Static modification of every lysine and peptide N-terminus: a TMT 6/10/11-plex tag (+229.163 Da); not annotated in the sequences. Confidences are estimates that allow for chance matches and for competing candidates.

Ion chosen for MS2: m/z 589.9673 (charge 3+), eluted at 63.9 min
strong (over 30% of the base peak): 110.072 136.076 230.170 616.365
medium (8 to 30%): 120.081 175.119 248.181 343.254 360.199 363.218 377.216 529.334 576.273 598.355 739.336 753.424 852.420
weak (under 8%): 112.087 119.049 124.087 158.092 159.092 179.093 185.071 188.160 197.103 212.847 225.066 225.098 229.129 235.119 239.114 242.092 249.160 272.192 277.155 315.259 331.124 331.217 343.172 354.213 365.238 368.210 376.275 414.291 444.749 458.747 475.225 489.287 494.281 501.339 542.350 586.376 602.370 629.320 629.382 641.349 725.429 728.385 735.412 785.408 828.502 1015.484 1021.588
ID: LWSHYLYTDNAR [confident]
Modifications: only the fixed ones | Error: -8.0 ppm | Bond coverage: 10 of 11 | Protein match: Nebulin (NEB, F6U1P4) | Taxon: Equus caballus | Neutral mass: 1766.880 Da
Explained peaks: Imm-H = 110.072, Imm-Y = 136.076, b3 = 616.365, intact tag = 230.170, b1 = 343.254, y1 = 175.119, y6 = 739.336, y3 = 360.199, b2 = 529.334, y7 = 852.420, b4^2 = 377.216, b3-H2O = 598.355, b4 = 753.424, y5 = 576.273, a1 = 315.259, y8 = 1015.484, a4 = 725.429, int(YL-CO) = 249.160, y1-NH3 = 158.092, b4-H2O^2 = 368.210, Imm-W = 159.092, y3-NH3 = 343.172, y4 = 475.225, b5^2 = 458.747, y2-NH3 = 229.129, a2 = 501.339, int(YL) = 277.155, b4-H2O = 735.412, int(SH-CO) = 197.103, Imm-R-NH3 = 112.087, int(TDN) = 331.124, int(SH) = 225.098

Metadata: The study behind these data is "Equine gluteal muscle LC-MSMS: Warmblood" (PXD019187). Sample: Equus caballus. Sample details: strain: Warmblood; material: gluteus medius muscle; mixed groups: myofibrillar myopathy and control horses in one TMT10 set; extract: RIPA buffer protein extract, tryptic peptides. The peptides result from digestion with trypsin. The instrument used was Q Exactive HF.